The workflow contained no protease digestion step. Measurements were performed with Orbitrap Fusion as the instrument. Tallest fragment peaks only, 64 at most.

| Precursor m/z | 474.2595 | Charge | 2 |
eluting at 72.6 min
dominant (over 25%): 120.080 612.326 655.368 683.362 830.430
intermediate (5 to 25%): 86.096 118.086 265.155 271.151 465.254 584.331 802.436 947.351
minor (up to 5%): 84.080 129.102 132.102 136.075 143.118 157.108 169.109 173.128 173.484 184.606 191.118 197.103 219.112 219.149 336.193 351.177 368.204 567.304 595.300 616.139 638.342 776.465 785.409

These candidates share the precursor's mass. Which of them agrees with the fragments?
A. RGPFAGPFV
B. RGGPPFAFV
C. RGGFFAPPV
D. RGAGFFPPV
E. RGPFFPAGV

Chosen: B (RGGPPFAFV).

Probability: 99%
Peaks accounted for: {"b7+": 683.362, "imm(F)": 120.080, "b8+": 830.430, "a7+": 655.368, "b6+": 612.326, "y2+": 265.155, "a6+": 584.331, "a8+": 802.436, "y1+": 118.086, "b5+": 465.254, "b3+": 271.151, "b4+": 368.204, "FA-CO internal": 191.118, "FA internal": 219.112, "b6-NH3+": 595.300, "b2-NH3+": 197.103, "b4++": 184.606, "y3+": 336.193, "b4-NH3+": 351.177}